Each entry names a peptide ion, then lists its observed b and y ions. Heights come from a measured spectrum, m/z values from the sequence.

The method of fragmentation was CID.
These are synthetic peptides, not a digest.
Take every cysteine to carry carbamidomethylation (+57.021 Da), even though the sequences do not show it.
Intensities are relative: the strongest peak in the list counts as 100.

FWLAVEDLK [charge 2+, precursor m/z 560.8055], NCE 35
252.637|1 (y4^2+)
260.197|5 (y2)
302.171|1 (y5^2+)
334.155|58 (b2)
375.224|3 (y3)
394.232|1 (y7^2+)
447.239|18 (b3)
487.271|2 (y8^2+)
504.266|11 (y4)
518.276|9 (b4)
603.335|17 (y5)
617.345|6 (b5)
674.372|46 (y6)
746.387|2 (b6)
787.456|100 (y7)
861.414|6 (b7)
973.535|3 (y8)
974.498|3 (b8)

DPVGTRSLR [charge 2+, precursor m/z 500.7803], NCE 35
175.119|1 (y1)
213.087|1 (b2)
266.172|1 (y4^2+)
288.203|1 (y2)
312.155|1 (b3)
345.206|1 (y6^2+)
357.182|1 (b7^2+)
369.177|1 (b4)
375.235|1 (y3)
394.741|1 (y7^2+)
413.725|1 (b8^2+)
443.267|100 (y8^2+)
470.225|1 (b5)
531.336|1 (y4)
626.326|1 (b6)
632.384|1 (y5)
689.405|1 (y6)
713.358|1 (b7)
788.474|1 (y7)
826.442|1 (b8)
885.526|1 (y8)

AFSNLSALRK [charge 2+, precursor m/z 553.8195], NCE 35
219.113|17 (b2)
303.214|8 (y2)
306.145|7 (b3)
344.229|4 (y6^2+)
401.251|17 (y7^2+)
416.298|10 (y3)
420.188|10 (b4)
444.767|73 (y8^2+)
480.767|6 (b9^2+)
487.335|27 (y4)
518.301|28 (y9^2+)
533.272|30 (b5)
574.367|100 (y5)
620.304|3 (b6)
687.451|56 (y6)
691.341|2 (b7)
801.494|26 (y7)
804.425|2 (b8)
888.526|50 (y8)
960.526|22 (b9)
1035.595|1 (y9)

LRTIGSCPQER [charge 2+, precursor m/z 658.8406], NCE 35
270.192|19 (b2)
271.176|4 (b5^2+)
304.162|4 (y2)
345.155|1 (y5^2+)
371.240|15 (b3)
417.182|7 (y7^2+)
432.220|3 (y3)
443.234|1 (b8^2+)
484.324|10 (b4)
507.263|5 (b9^2+)
524.248|3 (y9^2+)
529.273|54 (y4)
541.346|10 (b5)
571.785|3 (b10^2+)
602.299|9 (y10^2+)
628.378|29 (b6)
689.304|21 (y5)
776.336|24 (y6)
788.408|63 (b7)
833.357|100 (y7)
885.461|3 (b8)
946.441|45 (y8)
1013.520|23 (b9)
1047.489|98 (y9)
1142.562|61 (b10)
1203.590|1 (y10)